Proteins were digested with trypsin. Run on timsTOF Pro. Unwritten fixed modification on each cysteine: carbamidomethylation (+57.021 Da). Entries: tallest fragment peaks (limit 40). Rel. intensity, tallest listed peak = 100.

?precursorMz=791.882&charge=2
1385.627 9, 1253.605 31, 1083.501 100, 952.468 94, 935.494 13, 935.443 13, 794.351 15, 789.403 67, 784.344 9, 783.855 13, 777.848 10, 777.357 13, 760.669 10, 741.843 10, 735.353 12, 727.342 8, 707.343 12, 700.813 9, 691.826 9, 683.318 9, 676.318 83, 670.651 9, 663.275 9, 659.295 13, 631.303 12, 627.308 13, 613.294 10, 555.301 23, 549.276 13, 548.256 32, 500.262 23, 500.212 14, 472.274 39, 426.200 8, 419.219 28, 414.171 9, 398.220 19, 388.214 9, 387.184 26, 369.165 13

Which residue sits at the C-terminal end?
Lysine, K.

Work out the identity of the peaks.
y(9) 1083.501
y(8) 952.468
y(6) 676.318
y(7) 789.403
a(5) 472.274
y(5) 548.256
y(11) 1253.605
y(4) 419.219
b(4) 387.184
b(5) 500.262
y(6)-NH3 659.295
y(8)-NH3 935.443
y(11)^2+ 627.308
b(6) 631.303
b(6)-H2O 613.294
y(12)-NH3^2+ 683.318
y(12)^2+ 691.826

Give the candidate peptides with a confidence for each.
ISEGLMYLQENSAK
Estimated probability: 0.99